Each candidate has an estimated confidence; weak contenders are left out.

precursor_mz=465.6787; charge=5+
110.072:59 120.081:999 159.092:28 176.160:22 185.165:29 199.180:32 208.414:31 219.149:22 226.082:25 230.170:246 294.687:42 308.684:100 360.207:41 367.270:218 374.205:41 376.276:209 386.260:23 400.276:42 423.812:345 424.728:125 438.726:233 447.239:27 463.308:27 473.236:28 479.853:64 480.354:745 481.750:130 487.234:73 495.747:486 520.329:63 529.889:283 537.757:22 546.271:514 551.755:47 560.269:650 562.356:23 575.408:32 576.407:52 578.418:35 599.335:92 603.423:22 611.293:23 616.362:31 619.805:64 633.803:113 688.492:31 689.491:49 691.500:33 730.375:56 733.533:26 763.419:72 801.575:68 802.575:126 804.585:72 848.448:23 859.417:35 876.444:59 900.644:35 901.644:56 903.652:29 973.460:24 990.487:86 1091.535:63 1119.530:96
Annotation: 376.28 -> y1, 733.53 -> y2, 367.27 -> y2(2+), 423.81 -> y3(2+), 480.35 -> y4(2+), 529.89 -> y5(2+), 603.42 -> y6(2+), 616.36 -> b3, 308.68 -> b3(2+), 374.21 -> b4(2+), 876.44 -> b5, 438.73 -> b5(2+), 990.49 -> b6, 495.75 -> b6(2+), 1119.53 -> b7, 560.27 -> b7(2+), 633.80 -> b8(2+), 599.34 -> b3-NH3, 730.38 -> b4-NH3, 859.42 -> b5-NH3, 973.46 -> b6-NH3, 487.23 -> b6-NH3(2+), 551.76 -> b7-NH3(2+), 848.45 -> a5, 1091.54 -> a7, 120.08 -> F immonium, 230.17 -> cleaved tag
Best match: [TMT6plex]-RTEMENEFVLIK[TMT6plex]K[TMT6plex] [0.99]
Mods: a TMT 6/10/11-plex tag on the N-terminus, a TMT 6/10/11-plex tag on K12 and a TMT 6/10/11-plex tag on K13 | Elemental formula: C96[13C]12H181N22[15N]3O28S | Error: +1.2 ppm | Intensity explained: 71% | Cleavages seen: 10 of 12 | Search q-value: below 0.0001 | Organism: Homo sapiens | Observed mass: 2323.357 Da

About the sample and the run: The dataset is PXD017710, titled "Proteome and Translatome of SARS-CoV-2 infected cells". The analysed material came from Homo sapiens. Sample details: run type: fraction series; material: cells; fraction: 6. Cleaved with trypsin. Fragmentation by HCD; spectra measured on Q Exactive HF.